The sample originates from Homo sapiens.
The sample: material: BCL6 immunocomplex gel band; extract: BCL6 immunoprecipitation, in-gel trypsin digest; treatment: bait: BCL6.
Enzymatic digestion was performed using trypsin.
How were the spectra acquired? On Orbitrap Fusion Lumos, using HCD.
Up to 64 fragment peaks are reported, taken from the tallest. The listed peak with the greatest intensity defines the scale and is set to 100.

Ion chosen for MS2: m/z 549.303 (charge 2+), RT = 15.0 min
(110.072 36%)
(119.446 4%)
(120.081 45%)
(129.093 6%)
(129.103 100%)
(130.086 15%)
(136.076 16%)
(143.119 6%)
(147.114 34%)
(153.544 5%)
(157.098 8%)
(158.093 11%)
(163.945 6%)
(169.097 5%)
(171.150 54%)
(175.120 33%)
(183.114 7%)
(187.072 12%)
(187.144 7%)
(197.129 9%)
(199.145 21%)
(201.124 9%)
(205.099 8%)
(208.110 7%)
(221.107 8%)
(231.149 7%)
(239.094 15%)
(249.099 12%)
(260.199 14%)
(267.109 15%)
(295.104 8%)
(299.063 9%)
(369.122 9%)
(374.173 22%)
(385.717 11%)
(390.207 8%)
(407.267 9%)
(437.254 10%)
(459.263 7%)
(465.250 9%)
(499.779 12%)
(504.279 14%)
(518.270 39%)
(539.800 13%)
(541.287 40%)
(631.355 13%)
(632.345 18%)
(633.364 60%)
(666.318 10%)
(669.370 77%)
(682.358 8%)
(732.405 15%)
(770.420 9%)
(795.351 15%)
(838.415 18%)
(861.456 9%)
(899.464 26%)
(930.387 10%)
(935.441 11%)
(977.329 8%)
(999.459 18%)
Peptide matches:
* VVEHPEFLK | confident, 99%
Mods: none
Molecular formula: C52H80N12O14
Calculated mass: 1096.5917 Da
Cleavages seen: 7 of 8
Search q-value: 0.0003
Order taken from the database: P5-E6
Peak annotations: 110.07 [Imm-H], 120.08 [Imm-F], 129.10 [y1-H2O], 130.09 [y1-NH3], 147.11 [y1], 171.15 [a2], 199.15 [b2], 260.20 [y2], 374.17 [internal-PEF], 385.72 [y6++], 390.21 [internal-EFL], 407.27 [y3], 437.25 [a4], 465.25 [b4], 499.78 [y8++], 633.36 [y5], 770.42 [y6], 838.42 [b7], 899.46 [y7]